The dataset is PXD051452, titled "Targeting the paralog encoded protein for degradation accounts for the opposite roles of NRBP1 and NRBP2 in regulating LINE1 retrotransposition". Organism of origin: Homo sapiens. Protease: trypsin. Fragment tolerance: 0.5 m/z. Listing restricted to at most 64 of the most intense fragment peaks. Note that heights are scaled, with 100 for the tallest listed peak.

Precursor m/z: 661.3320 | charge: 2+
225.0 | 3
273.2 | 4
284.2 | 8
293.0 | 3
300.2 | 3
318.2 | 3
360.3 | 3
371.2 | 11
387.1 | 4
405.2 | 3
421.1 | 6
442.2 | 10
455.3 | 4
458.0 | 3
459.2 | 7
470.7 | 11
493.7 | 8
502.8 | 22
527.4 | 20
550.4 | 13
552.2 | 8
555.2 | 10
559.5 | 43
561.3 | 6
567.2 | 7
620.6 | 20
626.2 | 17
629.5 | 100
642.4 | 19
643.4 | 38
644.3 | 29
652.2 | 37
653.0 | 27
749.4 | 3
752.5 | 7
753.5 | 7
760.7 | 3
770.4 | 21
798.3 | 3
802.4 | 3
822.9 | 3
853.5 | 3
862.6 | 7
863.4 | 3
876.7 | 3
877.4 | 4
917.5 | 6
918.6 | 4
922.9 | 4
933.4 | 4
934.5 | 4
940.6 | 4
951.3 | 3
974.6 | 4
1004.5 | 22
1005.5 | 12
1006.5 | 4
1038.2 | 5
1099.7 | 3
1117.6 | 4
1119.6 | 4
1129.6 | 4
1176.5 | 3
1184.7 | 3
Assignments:
559.5: y10++
652.2: precursor-H2O++
1004.5: y9
502.8: y9++
770.4: y7
642.4: y6
550.4: y10-H2O++
1005.5: y9 isotope
371.2: y3
442.2: y4
555.2: y5
493.7: y9-H2O++
552.2: b5
284.2: y2
459.2: y8++
753.5: y7-NH3
752.5: y7-H2O
917.5: y8
918.6: y8 isotope
387.1: b4-H2O
933.4: b9-H2O
1117.6: y10
749.4: b7-H2O
951.3: b9
405.2: b4
863.4: b8-NH3
318.2: b3
300.2: b3-H2O
Likeliest peptide: GFLSM(+15.99)QSLASHK 99%
Mods: oxidation on M5; Calculated monoisotopic mass: 1320.6496 Da; Share of listed intensity explained: 45%; Protein match: NEDD4-binding protein 3 (N4BP3, O15049); Location: 127-138; Stretches of unproven order: G1-F2, H11-K12